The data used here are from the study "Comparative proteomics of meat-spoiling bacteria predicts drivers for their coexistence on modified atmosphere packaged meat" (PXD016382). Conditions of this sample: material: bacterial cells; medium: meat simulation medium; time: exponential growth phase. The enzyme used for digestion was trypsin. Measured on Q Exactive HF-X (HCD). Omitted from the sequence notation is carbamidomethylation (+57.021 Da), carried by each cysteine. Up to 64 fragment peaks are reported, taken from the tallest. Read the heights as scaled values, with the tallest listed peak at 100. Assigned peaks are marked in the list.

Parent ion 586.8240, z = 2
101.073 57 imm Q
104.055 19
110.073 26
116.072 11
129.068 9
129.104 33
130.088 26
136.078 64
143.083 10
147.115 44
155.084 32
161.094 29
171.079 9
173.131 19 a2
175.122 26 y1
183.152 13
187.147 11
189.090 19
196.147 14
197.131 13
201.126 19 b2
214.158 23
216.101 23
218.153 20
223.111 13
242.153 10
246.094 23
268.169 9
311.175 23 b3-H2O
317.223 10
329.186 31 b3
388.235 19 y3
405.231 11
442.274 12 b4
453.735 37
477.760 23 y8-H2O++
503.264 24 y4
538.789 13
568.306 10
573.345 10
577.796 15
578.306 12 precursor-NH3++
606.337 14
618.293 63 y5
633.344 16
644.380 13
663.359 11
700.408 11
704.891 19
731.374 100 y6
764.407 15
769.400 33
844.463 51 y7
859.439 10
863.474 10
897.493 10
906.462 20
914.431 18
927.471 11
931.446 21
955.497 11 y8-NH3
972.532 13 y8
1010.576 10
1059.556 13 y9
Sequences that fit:
1. LSQLIDDVNR | 0.99
Modifications: none; Formula: C49H85N15O18; Theoretical neutral mass: 1171.6197 Da; Precursor error: +11.7 ppm; Bonds covered: 8 of 9; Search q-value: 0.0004; Organism: Carnobacterium maltaromaticum
Likely also present: FRDLTPEQQADVIAR/3 at m/z 586.98, with 573.345 -> y5; 633.344 -> b5; 644.380 -> y6; 859.439 -> b7